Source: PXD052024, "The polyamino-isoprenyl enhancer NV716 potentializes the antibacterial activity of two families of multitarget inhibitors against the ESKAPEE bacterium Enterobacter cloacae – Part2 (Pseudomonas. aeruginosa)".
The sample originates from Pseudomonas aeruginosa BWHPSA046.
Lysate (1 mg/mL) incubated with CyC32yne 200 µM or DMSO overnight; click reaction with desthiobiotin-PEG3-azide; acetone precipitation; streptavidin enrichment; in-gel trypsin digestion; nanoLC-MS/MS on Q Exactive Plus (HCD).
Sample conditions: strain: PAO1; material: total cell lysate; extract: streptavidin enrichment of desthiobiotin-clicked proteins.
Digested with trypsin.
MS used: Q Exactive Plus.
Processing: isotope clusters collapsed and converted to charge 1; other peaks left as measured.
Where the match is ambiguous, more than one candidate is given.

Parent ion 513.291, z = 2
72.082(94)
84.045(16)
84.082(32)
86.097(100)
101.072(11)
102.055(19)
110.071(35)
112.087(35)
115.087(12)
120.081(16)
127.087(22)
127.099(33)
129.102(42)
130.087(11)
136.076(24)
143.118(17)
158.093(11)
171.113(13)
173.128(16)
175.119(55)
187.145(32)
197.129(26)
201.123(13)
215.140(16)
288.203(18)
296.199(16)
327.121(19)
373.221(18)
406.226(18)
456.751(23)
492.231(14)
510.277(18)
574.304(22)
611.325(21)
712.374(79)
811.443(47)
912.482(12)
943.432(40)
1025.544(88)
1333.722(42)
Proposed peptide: ITVTTHPTR (very high)
Formula: C44H76N14O14 | Monoisotopic mass: 1024.5665 Da | Share of listed intensity explained: 57% | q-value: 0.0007 | From protein: Probable FAD-dependent oxidoreductase PA4991 (PA4991, Q9HUH4) | Residues: 254-262 | Taxon: Pseudomonas aeruginosa | Residues the ladder does not order: P7-T8
Interpreted peaks: V immonium = 72.082; L/I immonium = 86.097; H immonium = 110.071; R-NH3 immonium = 112.087; y1-NH3 = 158.093; int(TV-CO) = 173.128; y1 = 175.119; a2 = 187.145; b2-H2O = 197.129; int(TV) = 201.123; b2 = 215.140; b3-H2O = 296.199; y3 = 373.221; y7^2 = 406.226; y8^2 = 456.751; y4 = 510.277; y5 = 611.325; y6 = 712.374; y7 = 811.443; y8 = 912.482